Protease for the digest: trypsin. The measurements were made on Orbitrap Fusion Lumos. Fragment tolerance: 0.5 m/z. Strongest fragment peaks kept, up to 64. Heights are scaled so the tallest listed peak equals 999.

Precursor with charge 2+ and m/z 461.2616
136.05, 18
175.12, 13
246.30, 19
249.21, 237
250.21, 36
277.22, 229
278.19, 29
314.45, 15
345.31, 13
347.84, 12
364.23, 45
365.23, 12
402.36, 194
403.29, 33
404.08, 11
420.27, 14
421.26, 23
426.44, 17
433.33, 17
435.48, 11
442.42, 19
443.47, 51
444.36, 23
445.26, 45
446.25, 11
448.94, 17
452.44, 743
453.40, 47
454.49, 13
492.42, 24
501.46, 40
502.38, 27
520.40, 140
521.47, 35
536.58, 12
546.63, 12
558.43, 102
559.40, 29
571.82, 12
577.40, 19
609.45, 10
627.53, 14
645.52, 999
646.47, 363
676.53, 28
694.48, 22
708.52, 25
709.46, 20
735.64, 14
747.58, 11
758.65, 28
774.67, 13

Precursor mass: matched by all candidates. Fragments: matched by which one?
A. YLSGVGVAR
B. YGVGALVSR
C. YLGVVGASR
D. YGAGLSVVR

Option: A; peptide: YLSGVGVAR. The b and y ions that match come to 15 for A, 3 for B, 6 for C and 3 for D.

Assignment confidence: firm, 99%
Peak identities: 402.36 y4; 501.46 y5; 558.43 y6; 645.52 y7; 758.65 y8; 277.22 b2; 364.23 b3; 421.26 b4; 520.40 b5; 676.53 b7; 249.21 a2; 492.42 a5; 452.44 p-H2O^2; 365.23 b3+i; 521.47 b5+i; 646.47 y7+i